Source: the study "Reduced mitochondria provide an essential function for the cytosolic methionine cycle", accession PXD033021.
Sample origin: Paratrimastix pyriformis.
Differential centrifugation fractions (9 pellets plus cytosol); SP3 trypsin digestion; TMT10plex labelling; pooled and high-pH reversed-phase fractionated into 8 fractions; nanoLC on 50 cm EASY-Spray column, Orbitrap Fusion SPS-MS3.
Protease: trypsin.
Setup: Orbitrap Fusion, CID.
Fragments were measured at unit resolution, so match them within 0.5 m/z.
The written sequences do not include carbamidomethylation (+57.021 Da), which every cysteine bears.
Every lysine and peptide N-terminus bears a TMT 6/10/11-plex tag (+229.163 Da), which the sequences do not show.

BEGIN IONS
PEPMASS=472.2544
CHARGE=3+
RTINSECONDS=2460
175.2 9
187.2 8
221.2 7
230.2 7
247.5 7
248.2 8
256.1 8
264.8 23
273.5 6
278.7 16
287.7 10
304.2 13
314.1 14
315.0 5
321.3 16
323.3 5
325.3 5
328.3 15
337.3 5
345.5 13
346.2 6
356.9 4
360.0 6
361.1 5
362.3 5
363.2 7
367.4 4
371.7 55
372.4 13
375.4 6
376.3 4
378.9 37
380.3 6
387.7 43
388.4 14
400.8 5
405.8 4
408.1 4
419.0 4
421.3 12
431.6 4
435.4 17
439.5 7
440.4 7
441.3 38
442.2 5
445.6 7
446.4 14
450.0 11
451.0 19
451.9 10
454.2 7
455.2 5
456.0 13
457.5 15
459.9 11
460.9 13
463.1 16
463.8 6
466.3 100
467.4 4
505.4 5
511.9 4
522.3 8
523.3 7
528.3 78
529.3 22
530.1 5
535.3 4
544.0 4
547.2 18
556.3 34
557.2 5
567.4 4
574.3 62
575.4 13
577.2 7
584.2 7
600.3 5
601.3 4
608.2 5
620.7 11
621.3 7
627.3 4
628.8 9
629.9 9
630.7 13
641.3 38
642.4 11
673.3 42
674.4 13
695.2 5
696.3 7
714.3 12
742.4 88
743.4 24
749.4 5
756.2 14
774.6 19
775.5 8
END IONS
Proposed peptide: DQTVTLSHER
Reliability: 0.99
Other contenders: none in contention
Formula: C56[13C]4H100N17[15N]O21
Calculated monoisotopic mass: 1413.7415 Da
Mass error: -0.1 ppm
Intensity explained: 56%
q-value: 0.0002
Source protein: Tuftelin-interacting protein 11 (PAPYR_3200, A0ABQ8UQ14)
Species: Paratrimastix pyriformis
Neutral mass: 1413.741 Da
Order not shown by the fragments: D1-T3
Ion assignments: y1 (175.2), y2 (304.2), y3 (441.3), y4 (528.3), y4(2+) (264.8), y5 (641.3), y5(2+) (321.3), y6 (742.4), y6(2+) (371.7), y7(2+) (421.3), b3 (574.3), b4 (673.3), b5(2+) (387.7), b5-H2O(2+) (378.9), b6-H2O(2+) (435.4), b8(2+) or b3-H2O (556.3), p-H2O(3+) (466.3), y3+i (442.2), y4+i (529.3), b3+i (575.4), y5+i (642.4), b4+i (674.4), y6+i (743.4)